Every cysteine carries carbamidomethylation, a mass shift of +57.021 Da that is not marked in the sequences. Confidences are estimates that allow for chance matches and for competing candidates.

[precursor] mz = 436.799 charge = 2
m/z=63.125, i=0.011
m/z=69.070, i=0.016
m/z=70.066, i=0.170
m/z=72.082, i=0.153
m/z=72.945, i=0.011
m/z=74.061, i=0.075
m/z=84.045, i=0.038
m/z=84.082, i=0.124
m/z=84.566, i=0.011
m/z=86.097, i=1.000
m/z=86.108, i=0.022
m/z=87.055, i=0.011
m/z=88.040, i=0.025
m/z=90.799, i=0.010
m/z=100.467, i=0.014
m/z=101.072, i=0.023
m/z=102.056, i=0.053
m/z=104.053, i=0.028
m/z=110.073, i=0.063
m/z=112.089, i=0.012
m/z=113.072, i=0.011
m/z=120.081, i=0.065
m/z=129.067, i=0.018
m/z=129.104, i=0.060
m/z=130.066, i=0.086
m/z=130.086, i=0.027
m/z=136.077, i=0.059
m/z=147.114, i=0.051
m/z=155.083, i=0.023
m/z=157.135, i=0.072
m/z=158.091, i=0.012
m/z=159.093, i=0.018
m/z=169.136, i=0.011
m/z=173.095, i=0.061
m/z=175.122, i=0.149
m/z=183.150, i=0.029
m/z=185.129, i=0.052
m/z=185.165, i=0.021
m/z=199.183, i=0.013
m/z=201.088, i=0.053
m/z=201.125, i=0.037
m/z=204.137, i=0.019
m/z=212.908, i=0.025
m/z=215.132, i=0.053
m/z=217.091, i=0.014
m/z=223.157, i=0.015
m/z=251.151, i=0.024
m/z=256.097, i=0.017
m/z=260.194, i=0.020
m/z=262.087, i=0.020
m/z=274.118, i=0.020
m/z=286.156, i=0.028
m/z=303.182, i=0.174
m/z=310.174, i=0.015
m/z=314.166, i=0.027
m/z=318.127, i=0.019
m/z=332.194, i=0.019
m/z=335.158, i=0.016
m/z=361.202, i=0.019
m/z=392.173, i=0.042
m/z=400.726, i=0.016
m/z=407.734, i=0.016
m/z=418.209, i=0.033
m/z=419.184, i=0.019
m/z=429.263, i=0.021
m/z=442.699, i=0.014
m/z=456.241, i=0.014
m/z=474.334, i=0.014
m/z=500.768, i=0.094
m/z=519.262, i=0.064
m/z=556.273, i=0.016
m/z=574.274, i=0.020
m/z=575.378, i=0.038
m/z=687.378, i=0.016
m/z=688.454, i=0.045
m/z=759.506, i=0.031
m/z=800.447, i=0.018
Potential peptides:
* LAITTLLK [fairly confident, 85%]
Formula: C41H77N9O11
Calculated mass: 871.5743 Da
Explained intensity: 42%
Peptide ends: one end was not made by the enzyme
Matched peaks:
74.061: imm(T)
84.082: imm(K-NH3)
86.097: imm(L/I)
129.104: y1-H2O
130.086: y1-NH3
147.114: y1
157.135: a2
185.129: b2
260.194: y2
474.334: y4
575.378: y5
688.454: y6
759.506: y7

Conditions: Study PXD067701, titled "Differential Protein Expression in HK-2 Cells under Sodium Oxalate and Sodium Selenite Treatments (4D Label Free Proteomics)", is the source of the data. Material from Homo sapiens was analysed. Recorded for this sample: strain: HK-2; material: cells. The peptides result from digestion with trypsin. Instrument used: Q Exactive. Fragmentation used: HCD.